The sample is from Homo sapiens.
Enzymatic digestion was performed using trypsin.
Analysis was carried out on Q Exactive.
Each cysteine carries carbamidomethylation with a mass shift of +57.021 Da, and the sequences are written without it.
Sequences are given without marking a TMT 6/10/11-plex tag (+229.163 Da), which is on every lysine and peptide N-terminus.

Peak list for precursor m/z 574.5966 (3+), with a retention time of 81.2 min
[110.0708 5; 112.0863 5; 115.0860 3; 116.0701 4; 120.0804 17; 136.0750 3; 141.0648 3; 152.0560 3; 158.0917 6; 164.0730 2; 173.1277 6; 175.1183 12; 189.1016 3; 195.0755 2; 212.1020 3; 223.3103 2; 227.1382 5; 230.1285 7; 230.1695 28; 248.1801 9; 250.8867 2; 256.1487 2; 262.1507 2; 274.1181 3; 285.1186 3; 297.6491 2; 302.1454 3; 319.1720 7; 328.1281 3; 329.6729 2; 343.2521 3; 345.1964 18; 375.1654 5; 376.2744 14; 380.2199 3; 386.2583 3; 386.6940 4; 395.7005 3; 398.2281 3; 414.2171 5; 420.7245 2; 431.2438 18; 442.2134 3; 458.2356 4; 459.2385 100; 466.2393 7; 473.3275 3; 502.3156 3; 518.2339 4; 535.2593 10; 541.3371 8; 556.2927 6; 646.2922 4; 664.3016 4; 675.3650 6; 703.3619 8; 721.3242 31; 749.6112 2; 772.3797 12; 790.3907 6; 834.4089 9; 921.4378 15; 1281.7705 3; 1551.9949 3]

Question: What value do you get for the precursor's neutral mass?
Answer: That works out to 1720.768 Da: (m/z − 1.00728) × 3.

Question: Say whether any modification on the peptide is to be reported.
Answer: Yes. Modification(s): phosphorylation on S9.

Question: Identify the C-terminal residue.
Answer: Arginine [R].

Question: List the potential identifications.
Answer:
- DNPFSLGES(ph)FGSR (prob. 99%)

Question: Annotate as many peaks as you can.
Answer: 459.2385 is b2, 721.3242 is y7-98, 230.1695 is tag ion, 345.1964 is b1, 431.2438 is a2, 120.0804 is immonium F, 921.4378 is y9-98, 175.1183 is y1, 772.3797 is b5-18, 535.2593 is y5-98, 834.4089 is y8-98, 703.3619 is b4, 319.1720 is y3, 466.2393 is y4, 675.3650 is a4, 158.0917 is y1-17, 556.2927 is b3, 790.3907 is b5, 112.0863 is immonium R-17, 664.3016 is y6-98, 442.2134 is b2-17, 302.1454 is y3-17, 212.1020 is int(NP), 262.1507 is y2

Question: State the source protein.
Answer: ADP-ribosylation factor GTPase-activating protein 2 (ARFGAP2, Q8N6H7), residues 360 to 372.

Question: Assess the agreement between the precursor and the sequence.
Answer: Taking 574.5960 as the calculated m/z, the error equals +1.1 ppm.